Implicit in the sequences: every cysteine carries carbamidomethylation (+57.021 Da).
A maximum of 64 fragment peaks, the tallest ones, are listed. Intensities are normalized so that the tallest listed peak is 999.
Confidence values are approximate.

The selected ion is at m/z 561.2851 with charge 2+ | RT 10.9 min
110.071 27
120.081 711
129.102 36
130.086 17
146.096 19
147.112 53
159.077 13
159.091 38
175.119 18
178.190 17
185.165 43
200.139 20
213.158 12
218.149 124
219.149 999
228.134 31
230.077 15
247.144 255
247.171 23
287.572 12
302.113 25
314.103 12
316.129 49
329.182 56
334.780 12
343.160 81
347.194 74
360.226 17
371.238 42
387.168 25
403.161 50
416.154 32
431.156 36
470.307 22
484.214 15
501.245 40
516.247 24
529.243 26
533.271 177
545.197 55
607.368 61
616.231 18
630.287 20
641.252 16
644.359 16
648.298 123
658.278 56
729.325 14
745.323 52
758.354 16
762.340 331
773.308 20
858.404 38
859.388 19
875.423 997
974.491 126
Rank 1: FVLNDWEAK
Estimated probability: 99%
Modified residues: none; Chemical formula: C53H76N12O15; Theoretical neutral mass: 1120.5553 Da; Order not shown by the fragments: none
Ions assigned:
110.071 27 n/a
120.081 711 immonium F
129.102 36 y(1)-H2O
130.086 17 y(1)-NH3
146.096 19 n/a
147.112 53 y(1)
159.077 13 n/a
159.091 38 immonium W
175.119 18 n/a
178.190 17 n/a
185.165 43 internal-VL-CO
200.139 20 y(2)-H2O
213.158 12 internal-VL
218.149 124 y(2)
219.149 999 a(2)
228.134 31 internal-LN
230.077 15 internal-ND
247.144 255 b(2)
247.171 23 n/a
287.572 12 n/a
302.113 25 internal-DW
314.103 12 n/a
316.129 49 internal-WE
329.182 56 y(3)-H2O
334.780 12 n/a
343.160 81 internal-LND
347.194 74 y(3)
360.226 17 b(3)
371.238 42 n/a
387.168 25 internal-WEA
403.161 50 n/a
416.154 32 internal-NDW
431.156 36 internal-DWE
470.307 22 n/a
484.214 15 n/a
501.245 40 n/a
516.247 24 y(4)-NH3
529.243 26 internal-LNDW
533.271 177 y(4)
545.197 55 internal-NDWE
607.368 61 n/a
616.231 18 n/a
630.287 20 y(5)-H2O
641.252 16 n/a
644.359 16 n/a
648.298 123 y(5)
658.278 56 n/a
729.325 14 n/a
745.323 52 n/a
758.354 16 b(6)-NH3
762.340 331 y(6)
773.308 20 n/a
858.404 38 y(7)-NH3
859.388 19 n/a
875.423 997 y(7)
974.491 126 y(8)

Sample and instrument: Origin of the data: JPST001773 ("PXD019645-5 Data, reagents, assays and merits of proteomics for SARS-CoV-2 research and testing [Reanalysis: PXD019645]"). Proteins were proteolysed with trypsin. Acquired on Orbitrap Fusion Lumos.